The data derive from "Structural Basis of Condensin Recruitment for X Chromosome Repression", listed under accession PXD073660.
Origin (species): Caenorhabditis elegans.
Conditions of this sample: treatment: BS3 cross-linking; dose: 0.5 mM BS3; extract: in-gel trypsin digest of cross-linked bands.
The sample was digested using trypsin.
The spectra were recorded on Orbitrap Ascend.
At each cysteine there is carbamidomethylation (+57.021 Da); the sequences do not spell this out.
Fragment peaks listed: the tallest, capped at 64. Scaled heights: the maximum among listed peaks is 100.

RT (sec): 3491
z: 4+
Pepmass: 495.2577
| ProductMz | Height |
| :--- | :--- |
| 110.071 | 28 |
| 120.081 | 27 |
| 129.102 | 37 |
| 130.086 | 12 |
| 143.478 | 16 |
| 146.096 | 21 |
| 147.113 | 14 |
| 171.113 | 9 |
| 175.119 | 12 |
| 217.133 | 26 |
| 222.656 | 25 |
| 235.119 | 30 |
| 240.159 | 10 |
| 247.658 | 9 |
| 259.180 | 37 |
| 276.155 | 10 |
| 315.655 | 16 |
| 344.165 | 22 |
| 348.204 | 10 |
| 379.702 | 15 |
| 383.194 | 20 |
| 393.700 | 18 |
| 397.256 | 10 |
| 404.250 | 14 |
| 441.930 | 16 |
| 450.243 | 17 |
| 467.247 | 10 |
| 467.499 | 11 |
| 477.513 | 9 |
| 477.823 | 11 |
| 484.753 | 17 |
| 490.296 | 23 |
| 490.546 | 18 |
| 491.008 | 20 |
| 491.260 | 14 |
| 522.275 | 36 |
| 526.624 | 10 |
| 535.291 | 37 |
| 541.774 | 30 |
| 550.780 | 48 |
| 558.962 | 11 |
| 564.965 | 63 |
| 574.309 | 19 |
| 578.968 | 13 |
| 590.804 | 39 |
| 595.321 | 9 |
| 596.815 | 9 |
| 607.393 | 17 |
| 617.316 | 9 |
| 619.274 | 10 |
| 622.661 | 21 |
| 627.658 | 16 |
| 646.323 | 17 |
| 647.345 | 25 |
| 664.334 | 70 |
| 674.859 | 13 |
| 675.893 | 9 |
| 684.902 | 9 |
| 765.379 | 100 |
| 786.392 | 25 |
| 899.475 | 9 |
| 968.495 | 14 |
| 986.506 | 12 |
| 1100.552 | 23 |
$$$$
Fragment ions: 147.113 = y_1 +K, 276.155 = y_2 +E, 404.250 = y_3 +K, 535.291 = y_4 +M, 664.334 = y_5 +E, 765.379 = y_6 +T, 383.194 = y_6++, 596.815 = y_10++, 674.859 = y_12++ +GV, 627.658 = y_16+++, 315.655 = b_5++, 344.165 = b_6++ +G, 786.392 = b_7 +V, 393.700 = b_7++, 899.475 = b_8 +I, 450.243 = b_8++, 986.506 = b_9 +S, 1100.552 = b_10 +N, 550.780 = b_10++, 129.102 = y_1-H2O, 130.086 = y_1-NH3, 646.323 = y_5-H2O, 968.495 = b_9-H2O, 484.753 = b_9-H2O++, 541.774 = b_10-H2O++, 217.133 = a_2, 110.071 = H immonium, 120.081 = F immonium
Best candidate: PFTFHGVISNITEMKEK (0.99)
Molecular formula: C90H140N22O26S; Monoisotopic mass: 1977.0030 Da; Mass error: -0.7 ppm; Share of listed intensity explained: 53%; Cleavages seen: 13 of 16; Neutral mass: 1977.002 Da